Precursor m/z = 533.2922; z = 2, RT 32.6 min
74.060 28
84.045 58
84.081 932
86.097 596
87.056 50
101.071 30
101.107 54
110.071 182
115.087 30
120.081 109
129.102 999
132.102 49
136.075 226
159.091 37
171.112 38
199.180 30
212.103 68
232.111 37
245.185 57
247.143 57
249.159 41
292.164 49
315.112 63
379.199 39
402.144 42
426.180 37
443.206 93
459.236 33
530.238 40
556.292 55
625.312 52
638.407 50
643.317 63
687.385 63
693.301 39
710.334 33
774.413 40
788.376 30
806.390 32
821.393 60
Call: KYSPNCKLL, probability 0.99
Chemical formula: C48H80N12O13S
Calculated monoisotopic mass: 1064.5689 Da
Matched intensity: 55%
Source protein: L-lactate dehydrogenase A chain (LDHA, P00338)
Residues: 126-134
Taxon: Homo sapiens
Precursor neutral mass: 1064.570 Da
Labelled peaks: 132.10 (y1 +L); 245.19 (y2 +L); 687.39 (y6); 774.41 (y7 +S); 292.16 (b2 +KY); 379.20 (b3 +S); 693.30 (b6 +PNC); 821.39 (b7 +K); 101.11 (a1); 315.11 (PNC internal); 402.14 (SPNC internal); 443.21 (PNCK internal); 459.24 (NCKL internal); 556.29 (PNCKL internal); 84.08 (imm. K-NH3); 86.10 (imm. L/I); 87.06 (imm. N); 136.08 (imm. Y)

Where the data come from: The sample was prepared from Homo sapiens. HLA class I complexes immunoprecipitated from cells with W6/32 antibody; bound peptides eluted and analysed by LC-MS/MS on a Q Exactive. Digestion protocol: none (no protease). Recorded on Q Exactive.